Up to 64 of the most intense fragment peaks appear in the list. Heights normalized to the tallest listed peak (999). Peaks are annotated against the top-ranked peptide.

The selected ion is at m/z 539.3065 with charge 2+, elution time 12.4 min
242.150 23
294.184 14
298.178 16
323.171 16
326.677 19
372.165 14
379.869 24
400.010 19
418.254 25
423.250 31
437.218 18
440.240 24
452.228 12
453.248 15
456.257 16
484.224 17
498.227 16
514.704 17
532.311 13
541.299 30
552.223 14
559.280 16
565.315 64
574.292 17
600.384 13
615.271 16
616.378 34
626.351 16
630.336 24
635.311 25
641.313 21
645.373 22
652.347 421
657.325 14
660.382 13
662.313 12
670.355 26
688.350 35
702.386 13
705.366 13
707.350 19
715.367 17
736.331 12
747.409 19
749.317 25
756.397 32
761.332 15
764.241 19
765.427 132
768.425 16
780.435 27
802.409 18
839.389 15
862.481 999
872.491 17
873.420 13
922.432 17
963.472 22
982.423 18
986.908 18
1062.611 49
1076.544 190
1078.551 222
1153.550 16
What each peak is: 452.228 y(3) +NYR; 565.315 y(4) +I; 652.347 y(5) +S; 326.677 y(5)^2; 765.427 y(6) +I; 862.481 y(7) +P; 635.311 y(5)-NH3; 747.409 y(6)-H2O; 298.178 int PIS
Call: SKPISINYR, probability 0.98
Modified residues: none
Formula: C48H80N14O14
Theoretical neutral mass: 1076.5978 Da
Matched intensity: 54%
Backbone bonds with an ion: 5 of 8
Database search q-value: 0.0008
Protein match: Fibronectin (FN1, P02751)
Residues: 1622-1630
Neutral mass: 1076.598 Da
Cleavage: one end was not made by the enzyme
Residues whose order the peaks leave open: S1-K2, N7-R9

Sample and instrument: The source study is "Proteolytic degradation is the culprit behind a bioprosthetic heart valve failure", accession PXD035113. Organism(s): Homo sapiens. The proteins underwent trypsin digestion. Note that the instrument was maXis.